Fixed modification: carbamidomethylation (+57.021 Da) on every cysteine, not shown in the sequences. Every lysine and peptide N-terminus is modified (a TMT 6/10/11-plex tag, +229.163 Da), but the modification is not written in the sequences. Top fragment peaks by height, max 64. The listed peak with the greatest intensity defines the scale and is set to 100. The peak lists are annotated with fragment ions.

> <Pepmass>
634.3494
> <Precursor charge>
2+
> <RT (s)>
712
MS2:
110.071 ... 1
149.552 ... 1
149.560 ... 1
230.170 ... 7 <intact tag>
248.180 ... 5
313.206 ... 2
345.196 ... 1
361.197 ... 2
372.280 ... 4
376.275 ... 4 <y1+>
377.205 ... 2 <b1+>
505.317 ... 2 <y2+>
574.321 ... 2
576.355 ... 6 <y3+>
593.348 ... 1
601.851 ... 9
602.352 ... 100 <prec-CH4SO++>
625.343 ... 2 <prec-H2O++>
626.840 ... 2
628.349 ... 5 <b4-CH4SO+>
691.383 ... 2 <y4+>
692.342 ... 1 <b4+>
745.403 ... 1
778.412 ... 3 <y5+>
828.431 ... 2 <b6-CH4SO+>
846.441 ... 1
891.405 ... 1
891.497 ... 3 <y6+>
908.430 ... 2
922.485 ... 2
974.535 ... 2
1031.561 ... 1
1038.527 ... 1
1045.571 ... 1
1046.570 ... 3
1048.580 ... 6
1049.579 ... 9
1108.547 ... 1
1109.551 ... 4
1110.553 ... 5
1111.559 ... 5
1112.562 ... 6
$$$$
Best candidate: M[+15.9949]ISDAEK, 90%
Modifications: oxidation on M1; Formula: C48[13C]8H96N10[15N]2O18S; Calculated mass: 1266.6895 Da; Cleavages seen: 6 of 6; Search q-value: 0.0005; Residues the ladder does not order: none

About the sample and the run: In terms of species, the sample is from Thermochaetoides thermophila. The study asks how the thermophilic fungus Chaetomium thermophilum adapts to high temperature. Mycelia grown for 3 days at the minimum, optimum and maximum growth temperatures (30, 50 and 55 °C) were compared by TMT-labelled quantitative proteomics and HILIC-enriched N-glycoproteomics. Sample conditions: strain: CGMCC 3.17990; material: mycelium; medium: CCM medium; time: 3 days growth; temperature: 30, 50 and 55 °C mixed in one TMT set; fraction: 7. The protease used was trypsin. Tandem mass spectra were obtained on Q Exactive Plus by means of HCD fragmentation.